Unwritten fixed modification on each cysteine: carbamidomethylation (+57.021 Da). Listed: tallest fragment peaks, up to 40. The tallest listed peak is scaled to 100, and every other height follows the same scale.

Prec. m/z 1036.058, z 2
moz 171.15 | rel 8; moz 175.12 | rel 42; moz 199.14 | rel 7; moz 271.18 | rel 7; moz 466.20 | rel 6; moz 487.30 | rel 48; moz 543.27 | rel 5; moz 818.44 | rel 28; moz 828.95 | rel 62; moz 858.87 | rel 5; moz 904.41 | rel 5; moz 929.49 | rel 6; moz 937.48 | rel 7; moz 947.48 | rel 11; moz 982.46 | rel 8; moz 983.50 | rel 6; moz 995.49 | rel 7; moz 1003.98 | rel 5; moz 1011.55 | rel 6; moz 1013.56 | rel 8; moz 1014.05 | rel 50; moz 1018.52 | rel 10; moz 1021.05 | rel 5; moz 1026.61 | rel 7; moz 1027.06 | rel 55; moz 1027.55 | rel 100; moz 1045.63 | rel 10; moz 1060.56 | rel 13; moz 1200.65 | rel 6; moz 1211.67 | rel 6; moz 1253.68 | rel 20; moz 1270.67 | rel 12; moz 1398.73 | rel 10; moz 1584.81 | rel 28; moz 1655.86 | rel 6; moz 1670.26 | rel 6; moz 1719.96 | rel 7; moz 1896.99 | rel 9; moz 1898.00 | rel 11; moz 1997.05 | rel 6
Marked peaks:
171.15,a2
175.12,y1
199.14,b2
271.18,y2-17
487.30,y4
543.27,b5
818.44,y7
828.95,y14^2+
947.48,y8
1011.55,b9
1027.06,precursor-18^2+
1027.55,precursor-17^2+
1060.56,y9
1253.68,b11
1270.67,y11-17
1398.73,y12-17
1584.81,b14
1655.86,b15
1896.99,b17
1898.00,b17 isotope
Peptide: VVSEQLQARLETTEAQLR [confident, 99%]
Matched intensity: 73% | Order taken from the database: S3-E4, L6-R9, T12-E14, Q16-L17

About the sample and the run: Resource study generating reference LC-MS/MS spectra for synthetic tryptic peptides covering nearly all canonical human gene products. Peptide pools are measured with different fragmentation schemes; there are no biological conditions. Recorded for this sample: run type: standard. The data were collected using HCD fragmentation. Source: synthetic peptides.